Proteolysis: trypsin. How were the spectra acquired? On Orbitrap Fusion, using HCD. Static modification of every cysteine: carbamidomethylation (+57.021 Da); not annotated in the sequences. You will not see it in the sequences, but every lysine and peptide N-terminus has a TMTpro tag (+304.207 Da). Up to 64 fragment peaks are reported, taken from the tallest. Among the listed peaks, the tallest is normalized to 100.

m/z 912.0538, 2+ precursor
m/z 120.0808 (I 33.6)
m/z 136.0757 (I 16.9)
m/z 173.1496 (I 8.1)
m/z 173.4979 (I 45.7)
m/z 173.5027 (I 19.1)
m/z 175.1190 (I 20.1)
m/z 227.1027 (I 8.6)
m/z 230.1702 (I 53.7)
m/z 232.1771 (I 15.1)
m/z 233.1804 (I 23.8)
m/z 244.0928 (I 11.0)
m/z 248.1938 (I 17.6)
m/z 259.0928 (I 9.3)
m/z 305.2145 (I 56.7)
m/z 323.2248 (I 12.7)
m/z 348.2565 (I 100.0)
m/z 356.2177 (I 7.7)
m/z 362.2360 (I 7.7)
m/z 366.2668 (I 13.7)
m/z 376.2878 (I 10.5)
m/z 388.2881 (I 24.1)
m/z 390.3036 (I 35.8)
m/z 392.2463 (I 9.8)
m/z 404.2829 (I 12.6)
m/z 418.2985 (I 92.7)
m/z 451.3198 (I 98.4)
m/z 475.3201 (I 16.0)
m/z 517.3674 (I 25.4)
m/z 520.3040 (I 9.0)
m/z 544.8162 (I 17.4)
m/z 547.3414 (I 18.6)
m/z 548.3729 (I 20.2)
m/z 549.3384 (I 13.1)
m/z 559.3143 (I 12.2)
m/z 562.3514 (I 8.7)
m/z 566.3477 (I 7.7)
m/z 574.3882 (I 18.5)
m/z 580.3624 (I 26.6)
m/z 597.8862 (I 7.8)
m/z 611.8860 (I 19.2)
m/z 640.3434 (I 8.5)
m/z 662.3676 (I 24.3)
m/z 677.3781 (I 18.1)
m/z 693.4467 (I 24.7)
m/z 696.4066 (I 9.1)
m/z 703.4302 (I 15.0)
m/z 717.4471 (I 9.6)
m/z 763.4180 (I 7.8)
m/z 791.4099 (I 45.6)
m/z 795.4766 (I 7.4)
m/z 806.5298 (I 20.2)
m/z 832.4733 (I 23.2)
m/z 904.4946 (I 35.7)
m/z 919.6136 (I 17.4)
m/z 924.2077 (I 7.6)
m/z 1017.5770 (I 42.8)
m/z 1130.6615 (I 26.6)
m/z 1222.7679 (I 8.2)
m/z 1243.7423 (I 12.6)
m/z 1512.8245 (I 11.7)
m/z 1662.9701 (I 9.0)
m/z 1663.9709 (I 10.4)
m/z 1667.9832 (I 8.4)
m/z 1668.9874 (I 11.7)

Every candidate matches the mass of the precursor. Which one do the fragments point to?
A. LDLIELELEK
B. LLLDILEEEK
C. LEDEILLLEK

C - LEDEILLLEK. Matching the b and y ions to the spectrum gives 6 for A, 4 for B and 13 for C.

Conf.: near certain, 99%
Fragment matches: whole tag = 305.2145; int. EIL = 356.2177; a_1 = 390.3036; b_1 = 418.2985; y_1 = 451.3198; b_2 = 547.3414; y_2-H2O = 562.3514; y_2 = 580.3624; b_3 = 662.3676; y_3 = 693.4467; a_4 = 763.4180; b_4 = 791.4099; y_4 = 806.5298; b_5 = 904.4946; y_5 = 919.6136; b_6 = 1017.5770; b_7 = 1130.6615; b_8 = 1243.7423